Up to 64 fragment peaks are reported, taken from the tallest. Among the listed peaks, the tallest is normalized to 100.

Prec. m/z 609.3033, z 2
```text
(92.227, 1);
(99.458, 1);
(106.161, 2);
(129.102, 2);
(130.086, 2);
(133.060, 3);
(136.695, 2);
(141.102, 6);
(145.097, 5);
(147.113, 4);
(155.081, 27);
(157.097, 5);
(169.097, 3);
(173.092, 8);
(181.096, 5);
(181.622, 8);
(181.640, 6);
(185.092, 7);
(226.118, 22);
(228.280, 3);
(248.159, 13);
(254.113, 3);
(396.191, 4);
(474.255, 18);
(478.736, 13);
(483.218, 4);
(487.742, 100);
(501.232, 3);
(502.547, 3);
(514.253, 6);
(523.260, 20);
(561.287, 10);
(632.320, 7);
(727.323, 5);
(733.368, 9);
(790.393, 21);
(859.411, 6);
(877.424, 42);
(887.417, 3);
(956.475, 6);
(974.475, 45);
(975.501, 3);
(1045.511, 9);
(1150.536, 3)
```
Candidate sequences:
- ATAPSGTASPETK: confident
Modified residues: none | Formula: C50H84N14O21 | Theoretical neutral mass: 1216.5935 Da | Precursor mass error: -1.2 ppm | Explained intensity: 86% | Bond coverage: 10 of 12 | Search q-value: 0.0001 | Termini: one end was not made by the enzyme
Labelled peaks:
```text
(92.227, 1) n/a;
(99.458, 1) n/a;
(106.161, 2) n/a;
(129.102, 2) y1-H2O+;
(130.086, 2) y1-NH3+;
(133.060, 3) n/a;
(136.695, 2) n/a;
(141.102, 6) int(AP-CO);
(145.097, 5) a2+;
(147.113, 4) y1+;
(155.081, 27) b2-H2O+;
(157.097, 5) int(PS-CO);
(169.097, 3) int(AP);
(173.092, 8) b2+;
(181.096, 5) n/a;
(181.622, 8) n/a;
(181.640, 6) n/a;
(185.092, 7) int(PS);
(226.118, 22) b3-H2O+;
(228.280, 3) n/a;
(248.159, 13) y2+;
(254.113, 3) n/a;
(396.191, 4) n/a;
(474.255, 18) y4+;
(478.736, 13) y10-H2O++;
(483.218, 4) n/a;
(487.742, 100) y10++;
(501.232, 3) int(PSGTAS);
(502.547, 3) n/a;
(514.253, 6) y11-H2O++;
(523.260, 20) y11++;
(561.287, 10) y5+;
(632.320, 7) y6+;
(727.323, 5) n/a;
(733.368, 9) y7+;
(790.393, 21) y8+;
(859.411, 6) y9-H2O+;
(877.424, 42) y9+;
(887.417, 3) n/a;
(956.475, 6) n/a;
(974.475, 45) y10+;
(975.501, 3) n/a;
(1045.511, 9) y11+;
(1150.536, 3) n/a
```

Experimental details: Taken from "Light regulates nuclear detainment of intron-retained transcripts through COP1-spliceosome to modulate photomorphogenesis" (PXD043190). The sample was obtained from Arabidopsis thaliana. Sample details: genotype: DCS1 overexpression (YFP tag); treatment: immunoprecipitation bait DCS1 (YFP tag). The proteins underwent trypsin digestion. Spectra from Orbitrap Fusion, fragmentation method HCD.